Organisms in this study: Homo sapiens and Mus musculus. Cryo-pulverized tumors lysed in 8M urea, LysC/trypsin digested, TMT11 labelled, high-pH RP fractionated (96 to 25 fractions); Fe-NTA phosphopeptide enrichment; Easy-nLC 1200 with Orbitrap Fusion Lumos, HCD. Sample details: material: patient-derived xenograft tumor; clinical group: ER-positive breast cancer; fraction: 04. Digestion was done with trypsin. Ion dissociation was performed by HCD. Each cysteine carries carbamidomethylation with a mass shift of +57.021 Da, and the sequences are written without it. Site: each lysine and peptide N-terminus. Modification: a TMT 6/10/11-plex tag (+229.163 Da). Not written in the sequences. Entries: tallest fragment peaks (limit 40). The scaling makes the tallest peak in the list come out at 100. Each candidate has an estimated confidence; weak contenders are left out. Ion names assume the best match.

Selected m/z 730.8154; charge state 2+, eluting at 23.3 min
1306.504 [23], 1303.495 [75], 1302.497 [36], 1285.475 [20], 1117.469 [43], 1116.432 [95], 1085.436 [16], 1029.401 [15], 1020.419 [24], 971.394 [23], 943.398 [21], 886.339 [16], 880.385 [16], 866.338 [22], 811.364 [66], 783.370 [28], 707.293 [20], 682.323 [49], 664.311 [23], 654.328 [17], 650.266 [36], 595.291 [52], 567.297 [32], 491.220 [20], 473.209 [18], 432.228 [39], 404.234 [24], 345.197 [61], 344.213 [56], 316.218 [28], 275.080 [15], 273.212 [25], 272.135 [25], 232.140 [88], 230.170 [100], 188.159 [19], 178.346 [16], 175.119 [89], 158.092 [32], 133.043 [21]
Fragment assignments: 175.119 = y1 | 650.266 = y5 | 866.338 = y7 | 1029.401 = y8 | 1116.432 = y9 | 345.197 = b1 | 432.228 = b2 | 595.291 = b3 | 682.323 = b4 | 811.364 = b5 | 971.394 = b6 | 1085.436 = b7 | 158.092 = y1-17 | 272.135 = y2-17 | 473.209 = y4-17 | 664.311 = b4-18 | 404.234 = a2 | 567.297 = a3 | 654.328 = a4 | 783.370 = a5 | 943.398 = a6 | 275.080 = internal CN | 133.043 = immonium C(cam) | 230.170 = tag ion
Leading candidate: DSYSECNSNR
How sure: 0.99
Runners-up: nothing close
Molecular formula: C54[13C]4H90N17[15N]O24S; Error: -2.6 ppm; Backbone bonds with an ion: 8 of 9; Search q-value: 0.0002
Likely interfering peptide: NPPSESEGSDGR (2+), giving 232.140 = y2 | 491.220 = y5 | 707.293 = y7 | 1020.419 = y10 | 1117.469 = y11